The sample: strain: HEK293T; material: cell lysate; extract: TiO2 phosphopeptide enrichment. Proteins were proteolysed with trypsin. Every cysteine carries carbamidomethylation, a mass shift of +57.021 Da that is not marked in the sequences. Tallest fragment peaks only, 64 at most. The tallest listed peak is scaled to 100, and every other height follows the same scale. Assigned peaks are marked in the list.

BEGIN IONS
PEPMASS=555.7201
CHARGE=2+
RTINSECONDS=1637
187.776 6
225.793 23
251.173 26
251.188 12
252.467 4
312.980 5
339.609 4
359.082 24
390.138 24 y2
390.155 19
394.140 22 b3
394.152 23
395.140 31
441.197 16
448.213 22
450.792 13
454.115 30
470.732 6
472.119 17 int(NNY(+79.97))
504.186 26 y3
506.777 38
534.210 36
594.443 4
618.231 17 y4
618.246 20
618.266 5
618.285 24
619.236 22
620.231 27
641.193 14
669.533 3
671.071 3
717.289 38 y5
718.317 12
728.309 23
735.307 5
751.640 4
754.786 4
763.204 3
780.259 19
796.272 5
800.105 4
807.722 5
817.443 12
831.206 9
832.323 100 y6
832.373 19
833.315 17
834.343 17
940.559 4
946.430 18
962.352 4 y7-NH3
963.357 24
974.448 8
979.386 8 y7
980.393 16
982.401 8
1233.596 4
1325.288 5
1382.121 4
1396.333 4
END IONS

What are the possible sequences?
* MFDVNNY(+79.97)K (0.99)

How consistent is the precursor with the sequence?
The calculated m/z comes out at 555.7199, for an error of +0.3 ppm.